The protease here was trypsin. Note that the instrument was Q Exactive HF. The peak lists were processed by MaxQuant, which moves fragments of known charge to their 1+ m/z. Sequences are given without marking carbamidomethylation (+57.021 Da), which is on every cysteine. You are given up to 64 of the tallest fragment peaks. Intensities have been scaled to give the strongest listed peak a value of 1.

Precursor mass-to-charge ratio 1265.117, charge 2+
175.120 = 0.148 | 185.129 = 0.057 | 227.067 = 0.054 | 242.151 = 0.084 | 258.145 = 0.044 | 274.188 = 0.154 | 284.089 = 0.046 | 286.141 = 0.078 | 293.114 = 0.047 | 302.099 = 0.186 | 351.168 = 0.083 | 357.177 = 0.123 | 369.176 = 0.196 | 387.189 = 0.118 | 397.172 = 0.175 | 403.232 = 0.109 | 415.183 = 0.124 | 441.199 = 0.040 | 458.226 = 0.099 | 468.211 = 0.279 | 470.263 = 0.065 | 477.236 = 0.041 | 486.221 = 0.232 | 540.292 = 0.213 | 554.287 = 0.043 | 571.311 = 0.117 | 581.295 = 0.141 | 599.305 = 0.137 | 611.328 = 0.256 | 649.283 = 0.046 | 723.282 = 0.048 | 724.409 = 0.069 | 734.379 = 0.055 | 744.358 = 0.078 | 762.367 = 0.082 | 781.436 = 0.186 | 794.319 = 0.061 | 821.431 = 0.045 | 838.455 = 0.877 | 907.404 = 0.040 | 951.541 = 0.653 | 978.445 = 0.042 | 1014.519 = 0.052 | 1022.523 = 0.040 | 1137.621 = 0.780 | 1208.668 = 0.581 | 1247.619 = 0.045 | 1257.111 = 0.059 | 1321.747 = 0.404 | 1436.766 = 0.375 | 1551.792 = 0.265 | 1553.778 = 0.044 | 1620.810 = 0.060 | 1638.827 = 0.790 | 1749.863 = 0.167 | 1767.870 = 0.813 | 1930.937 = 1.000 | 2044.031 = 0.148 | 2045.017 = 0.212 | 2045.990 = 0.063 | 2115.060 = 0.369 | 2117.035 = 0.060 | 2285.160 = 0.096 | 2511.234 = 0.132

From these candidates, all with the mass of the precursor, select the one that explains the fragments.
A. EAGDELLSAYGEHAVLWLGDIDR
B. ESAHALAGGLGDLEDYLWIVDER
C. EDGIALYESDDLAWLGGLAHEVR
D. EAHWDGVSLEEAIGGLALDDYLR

C: EDGIALYESDDLAWLGGLAHEVR.

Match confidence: very strong, 99%
Ions assigned: 175.120 y1 | 185.129 internal IA | 227.067 b2-H2O | 242.151 internal GIA | 274.188 y2 | 284.089 b3-H2O | 286.141 internal DGI | 293.114 internal YE | 302.099 b3 | 357.177 internal DGIA | 387.189 a4 | 397.172 b4-H2O | 403.232 y3 | 415.183 b4 | 458.226 a5 | 468.211 b5-H2O | 477.236 internal ALYE | 486.221 b5 | 540.292 y4 | 571.311 a6 | 581.295 b6-H2O | 599.305 b6 | 611.328 y5 | 724.409 y6 | 734.379 a7 | 744.358 b7-H2O | 762.367 b7 | 781.436 y7 | 821.431 y8-NH3 | 838.455 y8 | 951.541 y9 | 978.445 b9 | 1022.523 y18++ | 1137.621 y10 | 1208.668 y11 | 1321.747 y12 | 1436.766 y13 | 1551.792 y14 | 1620.810 y15-H2O | 1638.827 y15 | 1749.863 y16-H2O | 1767.870 y16 | 1930.937 y17 | 2044.031 y18 | 2115.060 y19 | 2285.160 y21